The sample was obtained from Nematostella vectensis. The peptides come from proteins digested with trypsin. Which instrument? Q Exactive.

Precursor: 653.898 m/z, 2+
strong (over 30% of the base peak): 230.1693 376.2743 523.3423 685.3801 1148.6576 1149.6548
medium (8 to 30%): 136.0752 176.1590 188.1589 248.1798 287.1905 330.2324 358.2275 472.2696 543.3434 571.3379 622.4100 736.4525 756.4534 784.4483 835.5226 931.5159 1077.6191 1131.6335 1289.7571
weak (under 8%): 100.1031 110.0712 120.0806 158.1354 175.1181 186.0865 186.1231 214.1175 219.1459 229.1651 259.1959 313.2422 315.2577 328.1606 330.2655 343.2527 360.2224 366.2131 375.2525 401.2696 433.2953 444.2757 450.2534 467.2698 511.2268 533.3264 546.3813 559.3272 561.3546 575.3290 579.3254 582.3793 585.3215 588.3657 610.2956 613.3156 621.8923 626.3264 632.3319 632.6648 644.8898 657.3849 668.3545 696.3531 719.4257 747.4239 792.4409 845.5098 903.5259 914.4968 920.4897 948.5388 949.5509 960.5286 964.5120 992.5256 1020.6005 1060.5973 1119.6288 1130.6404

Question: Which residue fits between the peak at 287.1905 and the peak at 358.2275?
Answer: The peaks are 71.0370 apart, matching alanine (A) with residue mass 71.0371.

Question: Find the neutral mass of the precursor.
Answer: Result 1305.781 Da; calc: (m/z − 1.00728) × 2.

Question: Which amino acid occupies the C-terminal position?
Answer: It is lysine (K).

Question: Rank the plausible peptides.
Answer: [TMT6plex]-GANVNVFK[TMT6plex], 0.99

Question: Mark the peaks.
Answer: intact tag (230.1693), b5 (685.3801), y1 (376.2743), y2 (523.3423), b3 (472.2696), b6 (784.4483), y4 (736.4525), b4 (571.3379), a4 (543.3434), b2 (358.2275), b1 (287.1905), b7 (931.5159), y3 (622.4100), a6 (756.4534), a2 (330.2324), y5 (835.5226), a3 (444.2757), y7 (1020.6005), precursor-H2O^2 (644.8898), a1 (259.1959), a5 (657.3849), y4-NH3 (719.4257), imm F (120.0806), a7 (903.5259), int NV (214.1175), b5-NH3 (668.3545), int NV-CO (186.1231), int NVN (328.1606), b7-NH3 (914.4968), int AN (186.0865)

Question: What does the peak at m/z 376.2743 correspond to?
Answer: The identity of the m/z 376.2743 peak is y1: the last residue (K), charge 1+.

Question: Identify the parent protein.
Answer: Uncharacterized protein (NEMVEDRAFT_v1g200105, A7RPE6), residues 1173 to 1180.

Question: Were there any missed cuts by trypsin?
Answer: Missed cleavages: none.

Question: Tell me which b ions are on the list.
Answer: b1, b2, b3, b4, b5, b6 and b7.